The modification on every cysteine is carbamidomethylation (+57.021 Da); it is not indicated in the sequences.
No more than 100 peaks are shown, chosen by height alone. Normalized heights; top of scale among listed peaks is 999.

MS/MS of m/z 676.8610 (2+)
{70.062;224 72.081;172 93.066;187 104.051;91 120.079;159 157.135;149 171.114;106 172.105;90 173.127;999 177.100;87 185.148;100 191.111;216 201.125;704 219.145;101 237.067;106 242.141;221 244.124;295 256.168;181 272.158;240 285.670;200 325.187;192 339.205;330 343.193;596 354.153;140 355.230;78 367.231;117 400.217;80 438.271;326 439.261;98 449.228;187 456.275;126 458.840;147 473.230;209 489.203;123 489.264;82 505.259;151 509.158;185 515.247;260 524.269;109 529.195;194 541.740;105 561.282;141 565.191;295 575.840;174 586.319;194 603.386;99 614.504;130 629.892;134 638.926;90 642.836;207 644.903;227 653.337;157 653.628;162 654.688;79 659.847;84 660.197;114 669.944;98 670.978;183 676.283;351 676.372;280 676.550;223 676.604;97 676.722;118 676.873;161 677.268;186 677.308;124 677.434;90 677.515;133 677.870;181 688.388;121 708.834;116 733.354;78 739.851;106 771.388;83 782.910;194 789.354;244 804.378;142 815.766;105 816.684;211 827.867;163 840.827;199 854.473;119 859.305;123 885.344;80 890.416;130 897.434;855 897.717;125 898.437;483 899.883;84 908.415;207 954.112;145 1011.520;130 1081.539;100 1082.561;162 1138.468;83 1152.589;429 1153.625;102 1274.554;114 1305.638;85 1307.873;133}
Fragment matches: 72.081 imm V, 120.079 imm F, 173.127 a2, 201.125 b2, 272.158 b3, 325.187 b4-H2O, 343.193 b4, 355.230 int(VAAL), 438.271 b5-H2O, 449.228 y7²⁺, 456.275 b5, 524.269 y4, 897.434 y7, 898.437 y7+i, 1081.539 y9, 1152.589 y10
Proposed sequence: TVAALPFEYDVK
Confidence in the match: 90%
Close rivals: none
Theoretical neutral mass: 1351.7024 Da
Mass error: +3.8 ppm
Protein: La-like protein (L484_007270, W9RMR2)
Order taken from the database: T1-V2, P6-E8, Y9-K12

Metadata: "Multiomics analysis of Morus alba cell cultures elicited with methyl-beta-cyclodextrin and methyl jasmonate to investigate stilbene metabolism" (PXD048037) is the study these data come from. In terms of species, the sample is from Morus alba. Experimental condition: material: suspension culture cells; extract: total protein, phenol extraction, tryptic digest. Cleaved with trypsin. How were the spectra acquired? On 6550 iFunnel Q-TOF LC/MS, using CID.